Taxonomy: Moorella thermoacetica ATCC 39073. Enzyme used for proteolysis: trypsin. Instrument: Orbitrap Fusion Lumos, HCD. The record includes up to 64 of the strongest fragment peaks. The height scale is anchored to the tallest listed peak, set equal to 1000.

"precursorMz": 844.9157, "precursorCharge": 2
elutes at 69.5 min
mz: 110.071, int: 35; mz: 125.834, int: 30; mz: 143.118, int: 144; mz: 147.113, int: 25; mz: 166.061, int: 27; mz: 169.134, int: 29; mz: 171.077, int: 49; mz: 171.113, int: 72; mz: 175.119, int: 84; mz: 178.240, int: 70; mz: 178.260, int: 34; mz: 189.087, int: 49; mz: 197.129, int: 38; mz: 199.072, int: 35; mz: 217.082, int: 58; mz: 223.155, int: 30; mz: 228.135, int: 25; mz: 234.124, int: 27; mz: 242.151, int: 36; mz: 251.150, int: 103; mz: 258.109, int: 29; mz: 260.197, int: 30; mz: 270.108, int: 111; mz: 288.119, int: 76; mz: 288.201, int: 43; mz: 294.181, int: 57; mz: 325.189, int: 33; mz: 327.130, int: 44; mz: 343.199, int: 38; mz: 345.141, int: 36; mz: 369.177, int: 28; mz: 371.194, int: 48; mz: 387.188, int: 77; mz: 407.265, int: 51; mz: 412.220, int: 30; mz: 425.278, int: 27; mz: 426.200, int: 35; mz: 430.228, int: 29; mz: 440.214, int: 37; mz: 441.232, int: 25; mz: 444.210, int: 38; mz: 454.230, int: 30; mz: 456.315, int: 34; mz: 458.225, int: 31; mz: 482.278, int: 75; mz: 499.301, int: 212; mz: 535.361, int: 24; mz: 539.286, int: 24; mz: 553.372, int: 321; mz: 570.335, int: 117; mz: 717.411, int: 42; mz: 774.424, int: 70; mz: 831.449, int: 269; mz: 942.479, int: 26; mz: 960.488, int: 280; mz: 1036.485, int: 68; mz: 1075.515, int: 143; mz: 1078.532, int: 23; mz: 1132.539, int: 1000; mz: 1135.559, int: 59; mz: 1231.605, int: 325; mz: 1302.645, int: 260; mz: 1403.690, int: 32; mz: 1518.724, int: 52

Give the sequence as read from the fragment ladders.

In neutral form, the 2+ precursor at m/z 844.9157 has a mass of 1687.817 Da.

y ions: C-terminus first, starting mass water plus a proton (19.018):
y1 175.119: +156.101 = R
y2 288.201: +113.082 = L/I
y4 499.301: +211.100 = a gap consistent with N + P
y5 570.335: +71.034 = A
y6 717.411: +147.076 = F
y7 774.424: +57.013 = G
y8 831.449: +57.025 = G
y9 960.488: +129.039 = E
y10 1075.515: +115.027 = D
y11 1132.539: +57.024 = G
y12 1231.605: +99.066 = V
y13 1302.645: +71.040 = A
y14 1403.690: +101.045 = T
y15 1518.724: +115.034 = possibly D
Intact peptide (MH+) less the final y ion: 170.10 = a gap consistent with A + V, or G + L/I

b ladder, starting at 1.007 for a proton, read from the N-terminus:
b2 171.113: +170.106 = a gap consistent with A + V, or G + L/I
b4 387.188: +216.075 = a gap consistent with D + T, or E + S
b5 458.225: +71.037 = A

The steps fix <170.106><115.034>TAVGDEGGFA<211.100>LR, where a mass stands for residues that they leave open. Each L may be isoleucine.

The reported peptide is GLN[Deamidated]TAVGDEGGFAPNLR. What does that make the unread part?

170.106 = GL (calculated 170.106)
115.034 = N[Deamidated] (calculated 115.027)
211.100 = PN (calculated 211.096)
Total: 1687.817 Da calculated, 1687.817 Da from the precursor.

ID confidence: 99%
Fragment ions: 175.119 y1, 288.201 y2, 499.301 y4, 570.335 y5, 717.411 y6, 774.424 y7, 831.449 y8, 960.488 y9, 1075.515 y10, 1132.539 y11, 1231.605 y12, 1302.645 y13, 1403.690 y14, 1518.724 y15, 171.113 b2, 387.188 b4, 458.225 b5, 482.278 y4-NH3, 942.479 y9-H2O, 369.177 b4-H2O, 440.214 b5-H2O, 539.286 b6-H2O, 143.118 a2, 430.228 a5, 189.087 int. N[Deamidated]T-CO, 199.072 int. N[Deamidated]T-H2O, 217.082 int. N[Deamidated]T, 228.135 int. NL, 270.108 int. N[Deamidated]TA-H2O, 288.119 int. N[Deamidated]TA, 325.189 int. PNL